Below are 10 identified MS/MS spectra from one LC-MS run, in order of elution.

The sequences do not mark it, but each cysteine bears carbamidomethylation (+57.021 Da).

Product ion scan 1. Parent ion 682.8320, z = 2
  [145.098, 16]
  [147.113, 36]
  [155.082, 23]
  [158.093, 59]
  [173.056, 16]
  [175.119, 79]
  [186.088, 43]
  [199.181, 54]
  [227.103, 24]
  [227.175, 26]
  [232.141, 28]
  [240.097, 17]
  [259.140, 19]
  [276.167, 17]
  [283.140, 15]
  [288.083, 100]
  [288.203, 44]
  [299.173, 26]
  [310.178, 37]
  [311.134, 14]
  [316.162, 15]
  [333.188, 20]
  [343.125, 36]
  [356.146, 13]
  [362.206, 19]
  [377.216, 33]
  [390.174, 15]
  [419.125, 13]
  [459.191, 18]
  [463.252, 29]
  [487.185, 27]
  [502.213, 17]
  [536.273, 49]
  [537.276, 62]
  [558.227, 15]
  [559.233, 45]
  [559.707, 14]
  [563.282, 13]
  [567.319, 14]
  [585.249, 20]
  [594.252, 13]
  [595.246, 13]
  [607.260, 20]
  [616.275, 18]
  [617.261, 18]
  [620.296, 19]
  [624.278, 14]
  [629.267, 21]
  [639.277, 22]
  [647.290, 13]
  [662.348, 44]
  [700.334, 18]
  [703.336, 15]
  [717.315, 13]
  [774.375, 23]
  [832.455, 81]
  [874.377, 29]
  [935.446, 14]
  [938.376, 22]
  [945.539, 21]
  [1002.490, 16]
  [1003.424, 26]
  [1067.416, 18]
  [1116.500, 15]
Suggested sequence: GDDMIGIAQTGTGK as its M+1 isotope - confident, 99%
PTMs: none; Elemental formula: C55H94N16O22S; Matched intensity: 21%; Backbone bonds with an ion: 8 of 13; Neutral mass: 1363.649 Da (M+1 peak); Residues the ladder does not order: G1-D2, G6-I7, A8-Q9, G11-G13
Explained peaks: y(1) 147.113 | y(4) 362.206 | y(5) 463.252 | y(7) 662.348 | y(9) 832.455 | y(10) 945.539 | b(2) 173.056 | b(3) 288.083 | b(4) 419.125

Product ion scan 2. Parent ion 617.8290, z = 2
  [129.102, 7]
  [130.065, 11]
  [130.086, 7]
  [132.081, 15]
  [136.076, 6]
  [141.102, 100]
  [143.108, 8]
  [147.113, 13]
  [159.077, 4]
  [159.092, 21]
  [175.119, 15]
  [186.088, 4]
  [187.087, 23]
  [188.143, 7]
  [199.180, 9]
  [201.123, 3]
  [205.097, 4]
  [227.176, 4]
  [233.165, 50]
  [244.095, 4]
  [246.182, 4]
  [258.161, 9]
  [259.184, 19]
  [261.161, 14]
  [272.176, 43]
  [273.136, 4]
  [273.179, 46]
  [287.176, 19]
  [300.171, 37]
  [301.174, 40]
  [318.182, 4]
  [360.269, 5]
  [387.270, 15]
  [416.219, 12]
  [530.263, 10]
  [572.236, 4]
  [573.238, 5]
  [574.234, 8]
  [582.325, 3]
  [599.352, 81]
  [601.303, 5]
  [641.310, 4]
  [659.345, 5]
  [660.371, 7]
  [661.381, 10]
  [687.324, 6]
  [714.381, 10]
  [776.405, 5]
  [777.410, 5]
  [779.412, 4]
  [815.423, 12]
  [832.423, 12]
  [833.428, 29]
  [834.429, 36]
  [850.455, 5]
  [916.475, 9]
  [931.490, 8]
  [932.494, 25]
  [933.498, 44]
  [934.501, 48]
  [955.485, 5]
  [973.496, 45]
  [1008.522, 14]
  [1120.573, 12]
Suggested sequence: LFGTTDPDIVR as its M+1 isotope - confident, 99%
PTMs: none; Elemental formula: C55H88N14O18; Matched intensity: 29%; Backbone bonds with an ion: 8 of 10; Neutral mass: 1233.643 Da (M+1 peak); Residues the ladder does not order: P7-D8, I9-V10
Explained peaks: y(1) 175.119 | y(3) 387.270 | y(5) 599.352 | y(6) 714.381 | y(7) 815.423 | y(8) 916.475 | y(9) 973.496 | y(10) 1120.573 | b(2) 261.161 | b(3) 318.182 | y(5)-NH3 582.325 | y(9)-H2O 955.485 | b(3)-H2O 300.171 | a(2) 233.165

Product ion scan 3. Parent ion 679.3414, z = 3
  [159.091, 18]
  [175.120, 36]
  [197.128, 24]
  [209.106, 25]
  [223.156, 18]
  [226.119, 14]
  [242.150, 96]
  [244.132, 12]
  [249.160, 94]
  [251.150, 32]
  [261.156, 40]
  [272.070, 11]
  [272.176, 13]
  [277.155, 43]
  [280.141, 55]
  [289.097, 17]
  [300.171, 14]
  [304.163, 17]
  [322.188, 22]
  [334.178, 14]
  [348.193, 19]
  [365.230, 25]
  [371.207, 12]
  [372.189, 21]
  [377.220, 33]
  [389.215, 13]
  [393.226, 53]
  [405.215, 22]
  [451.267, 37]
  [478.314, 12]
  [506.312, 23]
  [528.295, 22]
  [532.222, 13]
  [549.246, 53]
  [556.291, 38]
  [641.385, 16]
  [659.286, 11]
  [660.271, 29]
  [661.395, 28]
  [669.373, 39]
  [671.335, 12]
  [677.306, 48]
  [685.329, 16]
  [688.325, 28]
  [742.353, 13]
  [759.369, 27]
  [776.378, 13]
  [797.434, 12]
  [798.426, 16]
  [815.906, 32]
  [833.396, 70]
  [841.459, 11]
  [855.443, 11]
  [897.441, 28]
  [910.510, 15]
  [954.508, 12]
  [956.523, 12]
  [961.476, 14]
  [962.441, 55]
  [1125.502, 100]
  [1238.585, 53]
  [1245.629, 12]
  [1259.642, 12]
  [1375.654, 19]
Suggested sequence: AGLYIAAHLYEGVQCQNK as its M+1 isotope - confident, 99%
PTMs: only the fixed ones; Elemental formula: C90H139N25O27S; Matched intensity: 72%; Backbone bonds with an ion: 13 of 17; Neutral mass: 2035.002 Da (M+1 peak); Residues the ladder does not order: A1-L3, N17-K18
Explained peaks: y(2) 261.156 | y(3) 389.215 | y(4) 549.246 | y(5) 677.306 | y(6) 776.378 | y(7) 833.396 | y(8) 962.441 | y(9) 1125.502 | y(10) 1238.585 | y(11) 1375.654 | y(11)++ 688.325 | y(13)++ 759.369 | y(14)++ 815.906 | y(15)++ 897.441 | b(3) 242.150 | b(4) 405.215 | b(8) 797.434 | b(9) 910.510 | b(12) 1259.642 | y(2)-NH3 244.132 | y(3)-H2O 371.207 | y(3)-NH3 372.189 | y(4)-NH3 532.222 | y(5)-NH3 660.271 | b(10)-H2O++ 528.295 | a(4) 377.220 | int. AH 209.106 | int. HL-CO 223.156 | int. LY-CO 249.160 | int. HL 251.150 | int. LY 277.155 | int. AAH 280.141 | int. QC 289.097 | int. AHL 322.188 | int. GLY 334.178 | int. YIA 348.193 | int. IAAH 393.226

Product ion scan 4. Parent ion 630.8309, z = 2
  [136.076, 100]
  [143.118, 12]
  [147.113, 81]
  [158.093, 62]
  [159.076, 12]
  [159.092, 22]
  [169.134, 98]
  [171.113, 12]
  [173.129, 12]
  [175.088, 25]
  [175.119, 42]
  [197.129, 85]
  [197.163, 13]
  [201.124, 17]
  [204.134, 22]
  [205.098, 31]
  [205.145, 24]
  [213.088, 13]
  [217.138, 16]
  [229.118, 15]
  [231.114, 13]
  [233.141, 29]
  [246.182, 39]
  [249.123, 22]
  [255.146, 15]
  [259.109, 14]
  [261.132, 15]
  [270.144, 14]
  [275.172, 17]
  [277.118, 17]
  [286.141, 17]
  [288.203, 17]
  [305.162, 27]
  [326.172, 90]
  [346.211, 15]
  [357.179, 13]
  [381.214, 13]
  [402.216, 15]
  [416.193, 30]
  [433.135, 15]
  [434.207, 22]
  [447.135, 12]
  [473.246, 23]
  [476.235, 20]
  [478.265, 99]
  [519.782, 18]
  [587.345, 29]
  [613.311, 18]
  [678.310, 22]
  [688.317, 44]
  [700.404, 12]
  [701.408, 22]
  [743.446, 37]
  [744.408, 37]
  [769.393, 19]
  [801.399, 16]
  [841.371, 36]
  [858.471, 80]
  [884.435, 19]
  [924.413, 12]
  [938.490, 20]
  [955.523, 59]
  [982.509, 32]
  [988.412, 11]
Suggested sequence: FGTPN[Deamidated]GVEALVR - confident, 98%
PTMs: deamidation on N5; Elemental formula: C56H89N15O18; Matched intensity: 25%; Backbone bonds with an ion: 5 of 11; Neutral mass: 1259.647 Da; Residues the ladder does not order: F1-G2, G6-V11
Explained peaks: y(1) 175.119 | y(7) 743.446 | y(8) 858.471 | y(9) 955.523 | y(9)++ 478.265 | b(2) 205.098 | y(1)-NH3 158.093 | y(9)-NH3 938.490 | y(10)-H2O++ 519.782 | int. GVE 286.141 | int. GVEA 357.179

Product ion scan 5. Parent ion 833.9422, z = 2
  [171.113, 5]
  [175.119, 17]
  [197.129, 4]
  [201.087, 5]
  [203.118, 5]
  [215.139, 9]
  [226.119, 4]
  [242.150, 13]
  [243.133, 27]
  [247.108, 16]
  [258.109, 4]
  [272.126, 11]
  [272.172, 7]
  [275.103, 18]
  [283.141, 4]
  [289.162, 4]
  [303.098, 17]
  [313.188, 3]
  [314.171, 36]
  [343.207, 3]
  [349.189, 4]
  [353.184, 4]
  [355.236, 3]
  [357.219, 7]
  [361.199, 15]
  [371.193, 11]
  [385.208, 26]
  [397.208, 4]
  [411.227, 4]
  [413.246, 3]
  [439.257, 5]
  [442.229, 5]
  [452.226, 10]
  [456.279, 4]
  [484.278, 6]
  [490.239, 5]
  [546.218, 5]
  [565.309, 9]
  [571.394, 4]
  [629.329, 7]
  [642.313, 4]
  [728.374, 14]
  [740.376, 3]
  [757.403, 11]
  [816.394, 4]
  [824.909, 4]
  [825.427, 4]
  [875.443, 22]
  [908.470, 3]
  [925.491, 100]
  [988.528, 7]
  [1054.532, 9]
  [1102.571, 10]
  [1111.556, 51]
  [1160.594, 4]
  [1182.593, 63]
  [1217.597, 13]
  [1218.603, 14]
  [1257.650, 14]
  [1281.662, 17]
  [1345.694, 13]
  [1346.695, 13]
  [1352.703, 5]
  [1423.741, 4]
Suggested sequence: LEAAVAGEPAPAVEWR as its M+1 isotope - probable, 90%
PTMs: none; Elemental formula: C75H116N20O23; Matched intensity: 61%; Backbone bonds with an ion: 11 of 15; Neutral mass: 1665.870 Da (M+1 peak); Residues the ladder does not order: L1-E2, P9-A10, P11-V13
Explained peaks: y(1) 175.119 | y(2) 361.199 | y(3) 490.239 | y(6) 757.403 | y(8) 925.491 | y(9) 1054.532 | y(10) 1111.556 | y(11) 1182.593 | y(12) 1281.662 | y(13) 1352.703 | y(14) 1423.741 | b(2) 243.133 | b(3) 314.171 | b(4) 385.208 | b(5) 484.278 | y(6)-NH3 740.376 | y(8)-NH3 908.470 | a(2) 215.139 | a(5) 456.279 | int. AV 171.113 | int. EA 201.087 | int. AAV 242.150 | int. AGE 258.109 | int. EAA 272.126 | int. AAVA 313.188 | int. EAAV 371.193 | int. PAVE 397.208

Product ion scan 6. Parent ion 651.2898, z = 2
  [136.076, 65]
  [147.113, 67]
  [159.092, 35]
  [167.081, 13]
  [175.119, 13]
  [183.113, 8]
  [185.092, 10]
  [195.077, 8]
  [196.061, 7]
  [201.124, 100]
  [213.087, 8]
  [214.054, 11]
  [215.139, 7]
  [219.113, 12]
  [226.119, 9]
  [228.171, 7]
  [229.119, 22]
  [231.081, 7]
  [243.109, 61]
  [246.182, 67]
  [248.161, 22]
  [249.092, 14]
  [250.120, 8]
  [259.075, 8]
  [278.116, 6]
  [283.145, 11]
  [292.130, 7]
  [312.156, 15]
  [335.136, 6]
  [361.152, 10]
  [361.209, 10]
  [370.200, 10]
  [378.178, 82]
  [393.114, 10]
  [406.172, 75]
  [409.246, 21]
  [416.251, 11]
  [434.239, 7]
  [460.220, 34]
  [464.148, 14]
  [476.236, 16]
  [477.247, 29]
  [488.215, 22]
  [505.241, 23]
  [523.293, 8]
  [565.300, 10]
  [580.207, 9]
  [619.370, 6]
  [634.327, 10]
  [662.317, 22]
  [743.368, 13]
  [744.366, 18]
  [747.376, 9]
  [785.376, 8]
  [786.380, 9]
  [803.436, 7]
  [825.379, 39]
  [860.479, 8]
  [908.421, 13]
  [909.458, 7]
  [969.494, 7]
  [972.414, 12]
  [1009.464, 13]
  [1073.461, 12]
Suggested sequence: DLTM[Oxidation]YWDDVK - confident, 99%
PTMs: oxidation on M4; Elemental formula: C58H84N12O20S; Matched intensity: 42%; Backbone bonds with an ion: 8 of 9; Neutral mass: 1300.565 Da; Residues the ladder does not order: D1-L2
Explained peaks: y(1) 147.113 | y(2) 246.182 | y(3) 361.209 | y(4) 476.236 | y(5) 662.317 | y(6) 825.379 | y(7) 972.414 | y(8) 1073.461 | b(2) 229.119 | y(2)-H2O 228.171 | y(7)-CH4SO 908.421 | y(8)-CH4SO 1009.464 | b(3)-H2O 312.156 | a(2) 201.124 | int. YWDD 580.207 | immonium Y 136.076 | immonium W 159.092

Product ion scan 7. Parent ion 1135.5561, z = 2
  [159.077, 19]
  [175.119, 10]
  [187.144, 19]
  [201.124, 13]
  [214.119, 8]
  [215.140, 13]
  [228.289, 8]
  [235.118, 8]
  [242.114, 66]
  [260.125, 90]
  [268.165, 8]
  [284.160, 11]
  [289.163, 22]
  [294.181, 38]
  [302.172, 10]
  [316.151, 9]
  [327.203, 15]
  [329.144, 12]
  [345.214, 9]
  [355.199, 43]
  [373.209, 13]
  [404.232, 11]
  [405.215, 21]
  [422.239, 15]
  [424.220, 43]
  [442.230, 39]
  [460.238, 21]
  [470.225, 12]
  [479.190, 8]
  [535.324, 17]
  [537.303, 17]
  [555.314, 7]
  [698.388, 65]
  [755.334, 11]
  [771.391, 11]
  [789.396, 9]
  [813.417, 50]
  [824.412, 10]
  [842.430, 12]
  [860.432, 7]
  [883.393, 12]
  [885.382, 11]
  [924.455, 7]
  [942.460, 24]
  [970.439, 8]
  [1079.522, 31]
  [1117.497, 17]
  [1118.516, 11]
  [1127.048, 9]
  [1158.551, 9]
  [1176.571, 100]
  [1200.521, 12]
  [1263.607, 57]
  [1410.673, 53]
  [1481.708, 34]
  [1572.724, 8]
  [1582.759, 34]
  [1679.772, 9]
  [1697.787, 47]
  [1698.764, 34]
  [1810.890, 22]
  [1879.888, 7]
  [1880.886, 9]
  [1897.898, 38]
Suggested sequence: SATISLDTAFSPHEN[Deamidated]YLQFK - confident, 99%
PTMs: deamidation on N15; Elemental formula: C103H152N24O34; Matched intensity: 80%; Backbone bonds with an ion: 17 of 19; Neutral mass: 2269.098 Da; Residues the ladder does not order: S1-A2, F19-K20
Explained peaks: y(2) 294.181 | y(3) 422.239 | y(4) 535.324 | y(5) 698.388 | y(6) 813.417 | y(7) 942.460 | y(8) 1079.522 | y(9) 1176.571 | y(10) 1263.607 | y(11) 1410.673 | y(12) 1481.708 | y(13) 1582.759 | y(14) 1697.787 | y(16) 1897.898 | b(2) 159.077 | b(3) 260.125 | b(4) 373.209 | b(5) 460.238 | b(8) 789.396 | b(9) 860.432 | b(15) 1572.724 | y(3)-H2O 404.232 | y(3)-NH3 405.215 | y(7)-H2O 924.455 | y(9)-H2O 1158.551 | y(14)-H2O 1679.772 | y(16)-H2O 1879.888 | y(16)-NH3 1880.886 | b(3)-H2O 242.114 | b(4)-H2O 355.199 | b(5)-H2O 442.230 | b(6)-H2O 555.314 | b(8)-H2O 771.391 | b(9)-H2O 842.430 | a(4) 345.214 | prec-NH3++ 1127.048 | int. TI-CO 187.144 | int. IS 201.124 | int. TI 215.140 | int. PH 235.118 | int. TIS-H2O 284.160 | int. TIS 302.172 | int. SLD 316.151 | int. PHEN[Deamidated] 479.190 | int. PHEN[Deamidated]YL 755.334

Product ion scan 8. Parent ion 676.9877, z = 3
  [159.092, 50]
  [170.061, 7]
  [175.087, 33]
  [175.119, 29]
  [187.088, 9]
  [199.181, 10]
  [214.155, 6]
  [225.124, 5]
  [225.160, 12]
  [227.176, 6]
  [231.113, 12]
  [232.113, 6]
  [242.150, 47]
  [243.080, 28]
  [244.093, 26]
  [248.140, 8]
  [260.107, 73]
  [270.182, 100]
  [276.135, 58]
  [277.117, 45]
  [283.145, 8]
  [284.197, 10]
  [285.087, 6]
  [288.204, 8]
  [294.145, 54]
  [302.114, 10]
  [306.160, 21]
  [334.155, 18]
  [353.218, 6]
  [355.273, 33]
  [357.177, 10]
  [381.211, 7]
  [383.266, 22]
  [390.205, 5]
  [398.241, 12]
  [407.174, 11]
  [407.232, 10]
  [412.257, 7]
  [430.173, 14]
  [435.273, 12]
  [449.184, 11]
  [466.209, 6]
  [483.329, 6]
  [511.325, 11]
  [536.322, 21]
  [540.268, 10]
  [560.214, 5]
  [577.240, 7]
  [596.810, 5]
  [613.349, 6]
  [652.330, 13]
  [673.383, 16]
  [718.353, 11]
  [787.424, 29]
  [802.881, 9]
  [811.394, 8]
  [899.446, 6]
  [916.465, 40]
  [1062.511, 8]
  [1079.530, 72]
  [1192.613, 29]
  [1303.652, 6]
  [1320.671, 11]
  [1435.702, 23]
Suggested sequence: MQFWDQLYENHTFLR as its M+1 isotope - confident, 99%
PTMs: none; Elemental formula: C94H130N24O25S; Matched intensity: 63%; Backbone bonds with an ion: 13 of 14; Neutral mass: 2027.941 Da (M+1 peak); Residues the ladder does not order: M1-Q2
Explained peaks: y(1) 175.119 | y(2) 288.204 | y(3) 435.273 | y(4) 536.322 | y(5) 673.383 | y(6) 787.424 | y(7) 916.465 | y(8) 1079.530 | y(8)++ 540.268 | y(9) 1192.613 | y(9)++ 596.810 | y(10) 1320.671 | y(11) 1435.702 | y(11)++ 718.353 | y(12)++ 811.394 | b(2) 260.107 | b(3) 407.174 | y(7)-NH3 899.446 | y(8)-NH3 1062.511 | y(10)-NH3 1303.652 | y(10)-NH3++ 652.330 | y(12)-NH3++ 802.881 | b(2)-NH3 243.080 | a(2) 232.113 | int. QL-CO 214.155 | int. QL 242.150 | int. DQ 244.093 | int. QF-CO 248.140 | int. QF 276.135 | int. WD 302.114 | int. FW-CO 306.160 | int. FW 334.155 | int. DQL 357.177 | int. WDQ 430.173 | int. FWD 449.184 | int. QFWD 577.240 | immonium W 159.092

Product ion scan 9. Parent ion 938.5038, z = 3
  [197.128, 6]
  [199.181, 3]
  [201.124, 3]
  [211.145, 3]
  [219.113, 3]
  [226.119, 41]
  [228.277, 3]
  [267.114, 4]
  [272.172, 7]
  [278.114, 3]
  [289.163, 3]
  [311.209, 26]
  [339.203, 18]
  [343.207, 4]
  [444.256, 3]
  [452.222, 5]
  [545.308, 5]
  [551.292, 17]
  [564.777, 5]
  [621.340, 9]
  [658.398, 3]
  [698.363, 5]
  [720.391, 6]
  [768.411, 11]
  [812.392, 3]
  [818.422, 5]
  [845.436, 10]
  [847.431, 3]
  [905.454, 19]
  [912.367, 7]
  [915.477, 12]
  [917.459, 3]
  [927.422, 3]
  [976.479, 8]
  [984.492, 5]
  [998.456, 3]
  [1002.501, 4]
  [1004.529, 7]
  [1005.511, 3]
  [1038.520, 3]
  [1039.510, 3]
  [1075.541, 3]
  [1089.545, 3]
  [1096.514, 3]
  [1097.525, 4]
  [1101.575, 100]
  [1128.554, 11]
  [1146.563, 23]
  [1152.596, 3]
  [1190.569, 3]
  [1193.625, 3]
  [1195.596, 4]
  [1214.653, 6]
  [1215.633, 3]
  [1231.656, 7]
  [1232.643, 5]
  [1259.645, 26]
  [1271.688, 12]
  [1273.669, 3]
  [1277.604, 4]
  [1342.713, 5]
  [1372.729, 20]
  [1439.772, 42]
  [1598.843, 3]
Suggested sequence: LLQHEFFSSGILPAGLPVSCLTTAPR as its M+2 isotope - confident, 99%
PTMs: only the fixed ones; Elemental formula: C128H203N33O36S; Matched intensity: 76%; Backbone bonds with an ion: 20 of 25; Neutral mass: 2812.490 Da (M+2 peak); Residues the ladder does not order: L1-E5, P25-R26
Explained peaks: y(2) 272.172 | y(3) 343.207 | y(4) 444.256 | y(5) 545.308 | y(6) 658.398 | y(7) 818.422 | y(8) 905.454 | y(9) 1004.529 | y(10) 1101.575 | y(10)++ 551.292 | y(11) 1214.653 | y(12) 1271.688 | y(13) 1342.713 | y(14) 1439.772 | y(14)++ 720.391 | b(5) 621.340 | b(6) 768.411 | b(7) 915.477 | b(8) 1002.501 | b(9) 1089.545 | b(10) 1146.563 | b(11) 1259.645 | b(12) 1372.729 | b(8)-H2O 984.492 | b(10)-H2O 1128.554 | b(10)-H2O++ 564.777 | a(2) 199.181 | a(11) 1231.656 | int. PV 197.128 | int. LP 211.145 | int. PAG 226.119 | int. LPAG 339.203

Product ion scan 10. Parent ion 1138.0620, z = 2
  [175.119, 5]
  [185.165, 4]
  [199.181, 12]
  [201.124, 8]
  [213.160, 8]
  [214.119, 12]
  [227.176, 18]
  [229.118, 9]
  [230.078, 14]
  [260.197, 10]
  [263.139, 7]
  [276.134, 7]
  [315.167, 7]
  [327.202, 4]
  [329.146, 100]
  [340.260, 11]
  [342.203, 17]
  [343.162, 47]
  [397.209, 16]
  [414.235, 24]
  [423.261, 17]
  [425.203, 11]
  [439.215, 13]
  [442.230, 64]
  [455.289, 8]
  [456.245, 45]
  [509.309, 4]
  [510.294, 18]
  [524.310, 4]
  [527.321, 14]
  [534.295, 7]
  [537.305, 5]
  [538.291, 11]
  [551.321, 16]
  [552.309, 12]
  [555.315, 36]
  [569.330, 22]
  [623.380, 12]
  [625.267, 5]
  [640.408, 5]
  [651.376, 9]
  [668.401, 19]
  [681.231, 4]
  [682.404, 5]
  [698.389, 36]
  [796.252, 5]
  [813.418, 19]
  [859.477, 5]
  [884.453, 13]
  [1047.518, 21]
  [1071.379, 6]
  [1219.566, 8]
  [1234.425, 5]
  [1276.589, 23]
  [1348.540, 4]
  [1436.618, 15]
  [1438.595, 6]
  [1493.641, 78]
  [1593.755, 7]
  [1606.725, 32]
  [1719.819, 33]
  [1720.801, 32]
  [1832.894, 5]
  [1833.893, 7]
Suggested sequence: VNDLILLGCGGDYADFQYLK as its M+1 isotope - confident, 99%
PTMs: only the fixed ones; Elemental formula: C103H156N24O32S; Matched intensity: 79%; Backbone bonds with an ion: 16 of 19; Neutral mass: 2274.109 Da (M+1 peak); Residues the ladder does not order: V1-N2, G11-D12, L19-K20
Explained peaks: y(2) 260.197 | y(3) 423.261 | y(4) 551.321 | y(5) 698.389 | y(6) 813.418 | y(7) 884.453 | y(8) 1047.518 | y(10) 1219.566 | y(11) 1276.589 | y(12) 1436.618 | y(13) 1493.641 | y(14) 1606.725 | y(15) 1719.819 | y(16) 1832.894 | b(2) 214.119 | b(3) 329.146 | b(4) 442.230 | b(5) 555.315 | b(6) 668.401 | y(4)-NH3 534.295 | b(4)-NH3 425.203 | b(5)-H2O 537.305 | b(5)-NH3 538.291 | b(6)-NH3 651.376 | a(4) 414.235 | a(5) 527.321 | a(6) 640.408 | int. LI-CO 199.181 | int. DL-CO 201.124 | int. LI 227.176 | int. DL 229.118 | int. ND 230.078 | int. FQ 276.134 | int. LIL 340.260 | int. DLI 342.203 | int. NDL 343.162 | int. DLIL 455.289 | int. NDLI 456.245 | y(16) isotope 1833.893

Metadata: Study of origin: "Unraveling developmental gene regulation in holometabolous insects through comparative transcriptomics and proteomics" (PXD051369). Organism(s): Bombyx mori. For digestion, trypsin was used. Fragmentation: HCD; instrument: Orbitrap Exploris 480.